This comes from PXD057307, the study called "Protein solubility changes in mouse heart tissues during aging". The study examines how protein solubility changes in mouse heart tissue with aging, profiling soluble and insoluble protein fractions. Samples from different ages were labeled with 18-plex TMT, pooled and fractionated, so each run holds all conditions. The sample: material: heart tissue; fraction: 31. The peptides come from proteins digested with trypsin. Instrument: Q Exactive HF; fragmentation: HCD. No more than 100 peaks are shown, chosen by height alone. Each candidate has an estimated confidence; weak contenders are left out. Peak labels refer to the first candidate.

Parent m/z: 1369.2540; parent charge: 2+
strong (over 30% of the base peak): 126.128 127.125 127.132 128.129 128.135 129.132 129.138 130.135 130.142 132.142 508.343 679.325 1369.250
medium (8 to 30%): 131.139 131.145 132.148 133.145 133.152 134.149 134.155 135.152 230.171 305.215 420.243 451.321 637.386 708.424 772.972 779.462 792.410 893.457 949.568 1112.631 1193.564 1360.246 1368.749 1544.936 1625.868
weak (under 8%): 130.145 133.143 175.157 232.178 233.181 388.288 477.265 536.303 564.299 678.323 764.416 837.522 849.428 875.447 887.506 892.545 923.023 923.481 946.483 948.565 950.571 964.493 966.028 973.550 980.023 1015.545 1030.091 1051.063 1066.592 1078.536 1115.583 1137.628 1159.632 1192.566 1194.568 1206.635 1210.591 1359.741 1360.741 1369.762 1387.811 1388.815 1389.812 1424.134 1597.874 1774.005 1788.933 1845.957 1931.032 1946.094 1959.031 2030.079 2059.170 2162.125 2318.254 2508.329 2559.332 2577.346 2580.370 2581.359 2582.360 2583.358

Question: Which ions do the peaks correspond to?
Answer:
  126.128 tag reporter
  127.125 tag reporter
  127.132 tag reporter
  128.129 tag reporter
  128.135 tag reporter
  129.132 tag reporter
  129.138 tag reporter
  130.135 tag reporter
  130.142 tag reporter
  130.145 tag reporter
  131.139 tag reporter
  131.145 tag reporter
  132.142 tag reporter
  132.148 tag reporter
  133.143 tag reporter
  133.145 tag reporter
  133.152 tag reporter
  134.149 tag reporter
  134.155 tag reporter
  135.152 tag reporter
  305.215 whole tag
  420.243 b(1)
  451.321 y(1)
  477.265 b(2)
  508.343 y(2)
  536.303 a(3)
  564.299 b(3)
  637.386 y(3)
  679.325 b(4)
  708.424 y(4)
  764.416 a(5)
  772.972 y(9)^2
  779.462 y(5)
  792.410 b(5)
  875.447 b(6)-H2O
  887.506 y(11)^2
  892.545 y(6)
  893.457 b(6)
  923.023 y(12)^2
  923.481 b(12)^2
  946.483 b(7)-H2O
  949.568 y(7)
  950.571 y(7) M+1
  964.493 b(7)
  973.550 y(13)^2
  980.023 b(13)^2
  1015.545 b(14)^2
  1030.091 y(14)^2
  1051.063 b(15)^2
  1078.536 b(8)
  1112.631 y(8)
  1115.583 b(16)^2
  1159.632 y(17)^2
  1193.564 b(9)
  1194.568 b(9) M+1
  1360.246 precursor-H2O^2
  1360.741 precursor-H2O^2 M+1
  1369.250 precursor^2
  1369.762 precursor^2 M+1
  1544.936 y(9)
  1597.874 a(10)
  1625.868 b(10)
  1774.005 y(11)
  1788.933 b(11)
  1845.957 b(12)
  1931.032 a(13)
  1946.094 y(13)
  1959.031 b(13)
  2030.079 b(14)
  2059.170 y(14)
  2318.254 y(17)

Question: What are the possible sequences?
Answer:
  (+304.21)-DGSDITANDK(+304.21)YGLAAEGK(+304.21)	99%

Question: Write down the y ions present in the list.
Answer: y1, y2, y3, y4, y5, y6, y7, y8, y9, y11, y12, y13, y14 and y17.

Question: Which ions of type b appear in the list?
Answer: b1, b2, b3, b4, b5, b6, b7, b8, b9, b10, b11, b12, b13, b14, b15 and b16.

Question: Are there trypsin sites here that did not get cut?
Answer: 1, on the C-terminal side of K10.